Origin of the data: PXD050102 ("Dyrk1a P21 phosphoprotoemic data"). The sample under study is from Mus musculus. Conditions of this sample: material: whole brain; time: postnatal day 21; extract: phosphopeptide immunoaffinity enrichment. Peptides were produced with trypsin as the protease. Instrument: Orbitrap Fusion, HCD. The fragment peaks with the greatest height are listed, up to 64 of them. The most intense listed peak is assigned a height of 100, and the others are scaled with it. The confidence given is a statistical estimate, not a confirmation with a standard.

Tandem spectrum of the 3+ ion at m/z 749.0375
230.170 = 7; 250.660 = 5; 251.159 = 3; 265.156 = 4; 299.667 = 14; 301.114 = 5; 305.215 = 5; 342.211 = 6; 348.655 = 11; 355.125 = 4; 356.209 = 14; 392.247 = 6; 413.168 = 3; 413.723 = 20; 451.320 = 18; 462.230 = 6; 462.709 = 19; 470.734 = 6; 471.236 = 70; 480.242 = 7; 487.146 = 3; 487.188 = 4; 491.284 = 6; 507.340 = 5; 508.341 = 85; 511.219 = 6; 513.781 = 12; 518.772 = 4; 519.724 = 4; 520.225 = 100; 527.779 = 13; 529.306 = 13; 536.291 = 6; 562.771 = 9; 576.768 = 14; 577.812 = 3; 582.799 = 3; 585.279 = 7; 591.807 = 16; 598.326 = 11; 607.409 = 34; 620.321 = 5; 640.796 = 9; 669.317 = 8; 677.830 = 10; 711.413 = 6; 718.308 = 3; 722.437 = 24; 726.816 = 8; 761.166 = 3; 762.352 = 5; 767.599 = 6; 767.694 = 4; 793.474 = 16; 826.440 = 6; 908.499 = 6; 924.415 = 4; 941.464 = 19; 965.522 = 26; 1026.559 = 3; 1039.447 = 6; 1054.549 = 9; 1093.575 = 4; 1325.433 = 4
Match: (+304.21)-SHS(+79.97)LDDLQGDADVGK(+304.21) 98%
Modified residues: a TMTpro tag on the N-terminus, phosphorylation on S3 and a TMTpro tag on K15
Molecular formula: C79[13C]14H152N21[15N]4O36P
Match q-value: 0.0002
Source protein: SAM and SH3 domain-containing protein 1 (Sash1, P59808)
Species: Mus musculus
Order taken from the database: L4-D5
Peak labels:
230.170 = 7 ?; 250.660 = 5 ?; 251.159 = 3 ?; 265.156 = 4 b2²⁺; 299.667 = 14 b3-H3PO4²⁺; 301.114 = 5 QGD internal; 305.215 = 5 whole tag; 342.211 = 6 ?; 348.655 = 11 b3²⁺; 355.125 = 4 ?; 356.209 = 14 b4-H3PO4²⁺; 392.247 = 6 b1; 413.168 = 3 ?; 413.723 = 20 b5-H3PO4²⁺; 451.320 = 18 y1; 462.230 = 6 ?; 462.709 = 19 b5²⁺; 470.734 = 6 ?; 471.236 = 70 b6-H3PO4²⁺; 480.242 = 7 ?; 487.146 = 3 ?; 487.188 = 4 ?; 491.284 = 6 ?; 507.340 = 5 ?; 508.341 = 85 y2; 511.219 = 6 b6-H2O²⁺; 513.781 = 12 ?; 518.772 = 4 ?; 519.724 = 4 ?; 520.225 = 100 b6²⁺; 527.779 = 13 b7-H3PO4²⁺; 529.306 = 13 b2; 536.291 = 6 ?; 562.771 = 9 ?; 576.768 = 14 b7²⁺; 577.812 = 3 ?; 582.799 = 3 ?; 585.279 = 7 ?; 591.807 = 16 b8-H3PO4²⁺; 598.326 = 11 b3-H3PO4; 607.409 = 34 y3; 620.321 = 5 b9-H3PO4²⁺; 640.796 = 9 b8²⁺; 669.317 = 8 ?; 677.830 = 10 b10-H3PO4²⁺; 711.413 = 6 b4-H3PO4; 718.308 = 3 b10-NH3²⁺; 722.437 = 24 y4; 726.816 = 8 b10²⁺; 761.166 = 3 ?; 762.352 = 5 ?; 767.599 = 6 ?; 767.694 = 4 ?; 793.474 = 16 y5; 826.440 = 6 b5-H3PO4; 908.499 = 6 y6; 924.415 = 4 b5; 941.464 = 19 b6-H3PO4; 965.522 = 26 y7; 1026.559 = 3 ?; 1039.447 = 6 b6; 1054.549 = 9 b7-H3PO4; 1093.575 = 4 y8; 1325.433 = 4 ?